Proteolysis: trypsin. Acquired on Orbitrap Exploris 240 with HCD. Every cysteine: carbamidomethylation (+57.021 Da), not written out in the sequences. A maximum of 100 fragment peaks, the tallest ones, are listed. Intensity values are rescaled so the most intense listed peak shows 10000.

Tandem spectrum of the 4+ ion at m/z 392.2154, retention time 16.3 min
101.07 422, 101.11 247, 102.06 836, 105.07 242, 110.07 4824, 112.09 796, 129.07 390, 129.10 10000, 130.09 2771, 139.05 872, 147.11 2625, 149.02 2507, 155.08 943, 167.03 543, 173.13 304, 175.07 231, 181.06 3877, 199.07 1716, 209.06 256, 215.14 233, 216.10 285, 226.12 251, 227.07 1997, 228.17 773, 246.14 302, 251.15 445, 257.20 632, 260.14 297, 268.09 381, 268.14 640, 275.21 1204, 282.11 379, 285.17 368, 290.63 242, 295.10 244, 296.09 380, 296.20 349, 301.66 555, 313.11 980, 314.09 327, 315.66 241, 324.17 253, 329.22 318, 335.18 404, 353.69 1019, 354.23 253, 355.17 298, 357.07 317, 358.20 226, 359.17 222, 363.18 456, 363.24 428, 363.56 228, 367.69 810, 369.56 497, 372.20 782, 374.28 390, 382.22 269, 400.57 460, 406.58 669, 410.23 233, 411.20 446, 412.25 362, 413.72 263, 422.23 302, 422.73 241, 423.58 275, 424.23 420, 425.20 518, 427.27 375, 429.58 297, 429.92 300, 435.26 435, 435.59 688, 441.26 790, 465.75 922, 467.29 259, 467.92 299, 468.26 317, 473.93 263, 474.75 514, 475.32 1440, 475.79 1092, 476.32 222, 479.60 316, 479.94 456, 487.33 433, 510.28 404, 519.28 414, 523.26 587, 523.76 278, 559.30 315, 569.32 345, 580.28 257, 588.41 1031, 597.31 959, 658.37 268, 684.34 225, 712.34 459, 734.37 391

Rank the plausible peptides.
EDSQRPGAHLTVKK
Confidence: near certain, 99%
Other contenders: none close

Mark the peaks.
y1: 147.11
y2: 275.21
y4: 475.32
y5: 588.41
y6(2+): 363.24
y8(2+): 427.27
y9(2+): 475.79
y10(3+): 369.56
y11(3+): 412.25
y12(3+): 441.26
y13(3+): 479.60
y1-H2O: 129.10
y1-NH3: 130.09
y2-H2O: 257.20
y6-H2O(2+): 354.23
b2-H2O: 227.07
a1: 102.06
internal PGA: 226.12
internal PGAH: 363.18
internal SQR: 372.20
internal QRP: 382.22
Q immonium: 101.07
K immonium: 101.11
H immonium: 110.07
R-NH3 immonium: 112.09
y13(3+) isotope: 479.94

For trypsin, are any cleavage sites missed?
The sequence shows 1: after K13.